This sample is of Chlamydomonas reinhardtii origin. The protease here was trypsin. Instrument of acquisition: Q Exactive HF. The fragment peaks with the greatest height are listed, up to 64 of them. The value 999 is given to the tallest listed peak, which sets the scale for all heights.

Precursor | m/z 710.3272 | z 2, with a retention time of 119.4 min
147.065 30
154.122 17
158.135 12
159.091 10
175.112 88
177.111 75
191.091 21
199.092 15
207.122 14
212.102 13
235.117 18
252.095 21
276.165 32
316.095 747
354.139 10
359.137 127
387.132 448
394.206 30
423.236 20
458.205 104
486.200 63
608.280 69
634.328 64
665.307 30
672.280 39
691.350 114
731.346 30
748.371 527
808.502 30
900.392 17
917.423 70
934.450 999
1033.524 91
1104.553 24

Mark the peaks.
159.091 immonium W
212.102 int PN
252.095 b3-CH4SO+
276.165 y2+
316.095 b3+
359.137 a4+
387.132 b4+
423.236 y3+
458.205 a5+
486.200 b5+
608.280 b6-CH4SO+
634.328 y5+
672.280 b6+
691.350 y6+
731.346 y7-NH3+
748.371 y7+
917.423 y8-NH3+
934.450 y8+
1033.524 y9+
1104.553 y10+

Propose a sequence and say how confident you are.
#1 (pyro)-QGM(ox)AVWGGPNFTR: 99%